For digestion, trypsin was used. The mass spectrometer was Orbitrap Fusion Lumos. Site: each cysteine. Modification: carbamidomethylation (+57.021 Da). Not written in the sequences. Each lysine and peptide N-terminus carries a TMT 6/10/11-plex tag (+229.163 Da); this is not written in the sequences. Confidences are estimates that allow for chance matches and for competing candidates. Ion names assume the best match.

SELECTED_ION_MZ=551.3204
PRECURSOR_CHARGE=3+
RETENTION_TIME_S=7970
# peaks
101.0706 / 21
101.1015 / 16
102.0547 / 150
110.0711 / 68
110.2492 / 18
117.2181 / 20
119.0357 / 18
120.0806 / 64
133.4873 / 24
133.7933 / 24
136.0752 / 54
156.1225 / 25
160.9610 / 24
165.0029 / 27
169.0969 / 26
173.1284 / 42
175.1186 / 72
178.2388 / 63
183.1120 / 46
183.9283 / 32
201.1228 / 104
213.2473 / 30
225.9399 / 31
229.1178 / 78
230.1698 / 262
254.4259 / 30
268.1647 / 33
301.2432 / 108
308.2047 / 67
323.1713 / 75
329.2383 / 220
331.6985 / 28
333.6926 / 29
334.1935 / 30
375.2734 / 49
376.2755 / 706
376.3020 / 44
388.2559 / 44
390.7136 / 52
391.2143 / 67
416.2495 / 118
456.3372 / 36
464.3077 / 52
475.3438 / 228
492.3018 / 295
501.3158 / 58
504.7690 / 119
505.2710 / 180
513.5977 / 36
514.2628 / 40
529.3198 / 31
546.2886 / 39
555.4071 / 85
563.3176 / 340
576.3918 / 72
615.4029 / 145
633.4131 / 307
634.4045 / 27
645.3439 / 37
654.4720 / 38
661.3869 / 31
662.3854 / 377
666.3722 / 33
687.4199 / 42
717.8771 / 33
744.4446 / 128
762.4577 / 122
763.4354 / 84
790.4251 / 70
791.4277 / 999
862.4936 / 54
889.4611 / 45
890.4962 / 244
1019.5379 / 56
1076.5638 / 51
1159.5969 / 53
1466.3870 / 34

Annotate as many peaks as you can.
376.28 y1, 475.34 y2, 576.39 y3, 633.41 y4, 762.46 y5, 416.25 b1, 563.32 b2, 662.39 b3, 791.43 b4, 890.50 b5, 1019.54 b6, 1076.56 b7, 615.40 y4-H2O, 308.20 y4-H2O++, 744.44 y5-H2O, 1159.60 b8-H2O, 388.26 a1, 763.44 a4, 173.13 internal TV-CO, 183.11 internal TV-H2O, 201.12 internal TV, 229.12 internal VE, 102.05 immonium E, 120.08 immonium F, 230.17 cleaved tag

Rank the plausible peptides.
{"WFVEVEGTVK": "99%"}

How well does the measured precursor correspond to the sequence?
Theoretical m/z 551.3202; mass error +0.4 ppm.

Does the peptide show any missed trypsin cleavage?
Missed cleavages: none.

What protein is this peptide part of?
Acetyl-CoA carboxylase 1 (ACACA, A0ABI8ACI9), residues 2290 to 2299.

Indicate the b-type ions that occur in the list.
b1, b2, b3, b4, b5, b6 and b7.